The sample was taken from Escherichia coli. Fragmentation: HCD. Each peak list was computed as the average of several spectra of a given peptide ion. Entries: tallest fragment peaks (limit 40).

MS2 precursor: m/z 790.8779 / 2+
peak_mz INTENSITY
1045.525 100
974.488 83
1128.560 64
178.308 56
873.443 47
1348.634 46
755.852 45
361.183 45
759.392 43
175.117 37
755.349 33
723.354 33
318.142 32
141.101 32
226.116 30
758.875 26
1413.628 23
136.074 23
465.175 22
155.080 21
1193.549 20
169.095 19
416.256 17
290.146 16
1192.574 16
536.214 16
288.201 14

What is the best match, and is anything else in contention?
APGYM(+15.99)ATNNTQQLR - 0.99

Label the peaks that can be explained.
136.07 → imm(Y)
141.10 → a2
155.08 → int. PG
169.10 → b2
175.12 → y1
226.12 → b3
288.20 → y2
318.14 → int. PGY
416.26 → y3
465.18 → int. PGYM(+15.99)
536.21 → b5
723.35 → y13-CH4SO++
755.35 → y13++
755.85 → y13++ M+1
758.88 → prec-CH4SO++
873.44 → y7
974.49 → y8
1045.53 → y9
1128.56 → y10-CH4SO
1348.63 → y12-CH4SO

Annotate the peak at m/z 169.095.
Assignment for m/z 169.095: b2, i.e. the first 2 residues (AP), charge 1+.

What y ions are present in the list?
y1, y2, y3, y7, y8, y9 and y13.

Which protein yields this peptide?
2-dehydro-3-deoxy-D-gluconate 5-dehydrogenase (kduD, P37769), residues 187 to 200.